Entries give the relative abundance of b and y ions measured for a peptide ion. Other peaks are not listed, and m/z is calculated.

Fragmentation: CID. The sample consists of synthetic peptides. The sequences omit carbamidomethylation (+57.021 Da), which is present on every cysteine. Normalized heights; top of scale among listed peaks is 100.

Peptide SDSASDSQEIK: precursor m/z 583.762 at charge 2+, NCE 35
203.066 / 9 b2;
260.197 / 11 y2;
290.098 / 10 b3;
360.182 / 2 y6^2;
361.135 / 8 b4;
389.239 / 17 y3;
439.217 / 3 y8^2;
448.167 / 18 b5;
482.733 / 45 y9^2;
517.298 / 25 y4;
540.246 / 42 y10^2;
563.194 / 29 b6;
604.330 / 16 y5;
650.226 / 4 b7;
719.357 / 41 y6;
778.285 / 21 b8;
806.389 / 100 y7;
877.426 / 23 y8;
907.328 / 19 b9;
964.458 / 41 y9;
1020.412 / 45 b10

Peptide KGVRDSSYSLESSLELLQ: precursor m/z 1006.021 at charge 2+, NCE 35
285.192 / 1 b3;
373.245 / 1 y3;
441.293 / 1 b4;
502.287 / 1 y4;
547.285 / 1 b10^2;
556.320 / 5 b5;
611.807 / 1 b11^2;
615.371 / 2 y5;
643.352 / 4 b6;
655.323 / 1 b12^2;
698.839 / 2 b13^2;
702.403 / 1 y6;
730.384 / 2 b7;
755.381 / 5 b14^2;
789.435 / 4 y7;
819.902 / 21 b15^2;
863.928 / 1 y15^2;
876.444 / 54 b16^2;
893.448 / 7 b8;
913.463 / 2 y16^2;
918.478 / 3 y8;
932.986 / 100 b17^2;
941.973 / 4 y17^2;
980.480 / 5 b9;
1031.562 / 1 y9;
1093.564 / 9 b10;
1118.594 / 1 y10;
1222.606 / 17 b11;
1281.657 / 1 y11;
1309.638 / 4 b12;
1368.689 / 1 y12;
1396.670 / 2 b13;
1455.721 / 1 y13;
1509.754 / 5 b14;
1570.748 / 1 y14;
1638.797 / 5 b15;
1726.849 / 1 y15;
1751.881 / 3 b16;
1825.918 / 1 y16;
1864.965 / 2 b17;
1882.939 / 1 y17

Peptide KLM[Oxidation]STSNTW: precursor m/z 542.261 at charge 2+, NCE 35
205.097 / 38 y1;
242.186 / 2 b2;
289.154 / 1 b5^2;
306.145 / 20 y2;
389.222 / 20 b3;
420.188 / 4 y3;
440.216 / 18 b8^2;
476.254 / 6 b4;
507.220 / 13 y4;
577.301 / 15 b5;
608.267 / 3 y5;
664.333 / 7 b6;
695.299 / 17 y6;
778.376 / 25 b7;
842.335 / 3 y7;
879.424 / 100 b8;
955.419 / 1 y8

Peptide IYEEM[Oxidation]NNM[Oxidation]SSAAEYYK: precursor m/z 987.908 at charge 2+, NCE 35
277.155 / 2 b2;
310.176 / 27 y2;
406.197 / 11 b3;
473.239 / 98 y3;
533.232 / 1 y9^2;
535.240 / 11 b4;
590.253 / 2 y10^2;
602.282 / 81 y4;
647.274 / 2 y11^2;
673.319 / 90 y5;
682.275 / 14 b5;
720.792 / 16 y12^2;
744.356 / 66 y6;
785.313 / 23 y13^2;
796.318 / 14 b6;
831.388 / 70 y7;
910.361 / 16 b7;
918.420 / 100 y8;
931.366 / 31 y15^2;
1057.396 / 20 b8;
1065.456 / 53 y9;
1144.429 / 12 b9;
1179.499 / 59 y10;
1231.461 / 12 b10;
1293.542 / 76 y11;
1302.498 / 20 b11;
1373.535 / 28 b12;
1440.577 / 48 y12;
1502.577 / 48 b13;
1569.620 / 30 y13;
1665.641 / 28 b14;
1698.662 / 12 y14;
1828.704 / 14 b15;
1861.725 / 1 y15

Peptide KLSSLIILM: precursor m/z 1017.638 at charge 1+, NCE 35
329.218 / 1 b3;
376.226 / 1 y3;
416.250 / 1 b4;
489.311 / 1 y4;
529.334 / 6 b5;
602.395 / 1 y5;
642.419 / 32 b6;
689.427 / 1 y6;
755.503 / 69 b7;
776.459 / 1 y7;
868.587 / 100 b8;
889.543 / 1 y8

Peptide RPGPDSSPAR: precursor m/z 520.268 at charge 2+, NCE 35
175.119 / 31 y1;
246.156 / 1 y2;
254.161 / 57 b2;
311.183 / 2 b3;
343.209 / 16 y3;
365.180 / 5 y7^2;
393.691 / 3 y8^2;
397.693 / 6 b8^2;
408.235 / 8 b4;
430.241 / 5 y4;
433.212 / 13 b9^2;
442.217 / 51 y9^2;
517.273 / 19 y5;
523.262 / 3 b5;
610.294 / 14 b6;
632.300 / 6 y6;
697.326 / 45 b7;
729.353 / 10 y7;
786.374 / 100 y8;
794.379 / 1 b8;
865.416 / 48 b9;
883.427 / 81 y9

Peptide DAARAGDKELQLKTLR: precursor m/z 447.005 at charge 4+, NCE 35
173.120 / 1 y4^3;
175.119 / 2 y1;
187.071 / 4 b2;
195.129 / 1 y3^2;
207.608 / 1 b4^2;
243.127 / 1 b5^2;
253.501 / 1 y6^3;
258.108 / 1 b3;
259.176 / 1 y4^2;
262.468 / 1 b8^3;
271.638 / 1 b6^2;
288.203 / 2 y2;
291.196 / 1 y7^3;
305.482 / 1 b9^3;
315.719 / 2 y5^2;
329.151 / 1 b7^2;
334.210 / 1 y8^3;
343.177 / 1 b10^3;
376.908 / 11 y9^3;
379.748 / 1 y6^2;
385.863 / 1 b11^3;
389.251 / 13 y3;
393.199 / 1 b8^2;
414.210 / 11 b4;
423.558 / 2 b12^3;
434.258 / 4 y11^3;
436.290 / 9 y7^2;
457.720 / 4 b9^2;
457.937 / 4 y12^3;
466.256 / 1 b13^3;
485.247 / 2 b5;
499.939 / 1 b14^3;
500.811 / 9 y8^2;
509.970 / 6 y13^3;
514.262 / 1 b10^2;
517.346 / 6 y4;
533.649 / 100 y14^3;
542.268 / 3 b6;
557.328 / 6 y15^3;
564.859 / 5 y9^2;
578.291 / 2 b11^2;
622.372 / 1 y10^2;
630.430 / 4 y5;
634.833 / 3 b12^2;
650.883 / 1 y11^2;
657.295 / 7 b7;
686.401 / 1 y12^2;
698.881 / 1 b13^2;
749.405 / 1 b14^2;
758.488 / 1 y6;
764.452 / 1 y13^2;
785.390 / 1 b8;
799.970 / 1 y14^2;
805.947 / 1 b15^2;
835.489 / 1 y15^2;
871.572 / 1 y7;
914.433 / 1 b9;
1000.615 / 1 y8;
1027.517 / 1 b10;
1155.575 / 1 b11;
1268.659 / 1 b12

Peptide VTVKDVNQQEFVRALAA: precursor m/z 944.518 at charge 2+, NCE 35
300.192 / 1 b3;
345.213 / 1 y4;
428.287 / 3 b4;
501.314 / 31 y5;
506.775 / 1 b9^2;
543.314 / 12 b5;
571.296 / 2 b10^2;
600.383 / 14 y6;
642.382 / 15 b6;
644.830 / 1 b11^2;
673.365 / 1 y12^2;
694.364 / 2 b12^2;
747.451 / 28 y7;
756.425 / 11 b7;
772.415 / 23 b13^2;
794.926 / 44 y14^2;
807.934 / 28 b14^2;
844.460 / 40 y15^2;
864.476 / 100 b15^2;
876.494 / 21 y8;
884.484 / 8 b8;
894.984 / 11 y16^2;
899.994 / 99 b16^2;
1004.552 / 21 y9;
1012.542 / 6 b9;
1132.611 / 13 y10;
1141.585 / 10 b10;
1246.654 / 45 y11;
1288.653 / 5 b11;
1345.722 / 22 y12;
1387.722 / 17 b12;
1460.749 / 36 y13;
1543.823 / 1 b13;
1588.844 / 4 y14;
1614.860 / 1 b14;
1687.913 / 1 y15

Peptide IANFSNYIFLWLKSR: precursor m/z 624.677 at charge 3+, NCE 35
175.119 / 1 y1;
185.128 / 1 b2;
195.627 / 1 y3^2;
252.169 / 1 y4^2;
262.151 / 1 y2;
299.171 / 2 b3;
345.208 / 1 y5^2;
390.246 / 1 y3;
446.240 / 2 b4;
475.285 / 1 y7^2;
503.330 / 1 y4;
531.827 / 2 y8^2;
533.272 / 2 b5;
613.358 / 8 y9^2;
647.315 / 1 b6;
670.380 / 3 y10^2;
689.409 / 1 y5;
713.896 / 31 y11^2;
787.430 / 24 y12^2;
802.493 / 1 y6;
805.940 / 1 b13^2;
810.378 / 1 b7;
844.451 / 100 y13^2;
849.456 / 1 b14^2;
879.970 / 32 y14^2;
923.462 / 1 b8;
949.562 / 1 y7;
1062.646 / 1 y8;
1070.531 / 1 b9;
1183.615 / 1 b10;
1225.709 / 1 y9;
1339.752 / 1 y10;
1369.694 / 1 b11;
1426.784 / 1 y11

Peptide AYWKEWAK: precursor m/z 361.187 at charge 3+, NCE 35
109.579 / 1 y2^2;
202.618 / 1 y3^2;
218.150 / 2 y2;
235.108 / 66 b2;
275.145 / 2 b4^2;
339.666 / 2 b5^2;
404.229 / 4 y3;
424.227 / 100 y6^2;
432.706 / 1 b6^2;
468.224 / 1 b7^2;
505.758 / 93 y7^2;
533.272 / 8 y4;
549.282 / 1 b4;
661.367 / 3 y5;
678.325 / 1 b5;
847.446 / 1 y6;
864.404 / 1 b6

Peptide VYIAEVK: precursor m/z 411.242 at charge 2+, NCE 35
147.113 / 1 y1;
246.181 / 7 y2;
263.139 / 42 b2;
280.176 / 1 y5^2;
361.708 / 1 y6^2;
375.224 / 2 y3;
376.223 / 7 b3;
446.261 / 17 y4;
447.260 / 3 b4;
559.345 / 100 y5;
576.303 / 5 b5;
675.371 / 1 b6;
722.408 / 9 y6

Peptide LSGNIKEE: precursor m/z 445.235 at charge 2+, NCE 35
148.060 / 7 y1;
201.123 / 30 b2;
258.145 / 1 b3;
277.103 / 3 y2;
307.187 / 1 b6^2;
345.177 / 2 y6^2;
371.708 / 2 b7^2;
372.188 / 10 b4;
388.693 / 4 y7^2;
405.198 / 31 y3;
485.272 / 13 b5;
518.282 / 14 y4;
613.367 / 4 b6;
632.325 / 9 y5;
689.346 / 100 y6;
742.409 / 14 b7;
776.378 / 37 y7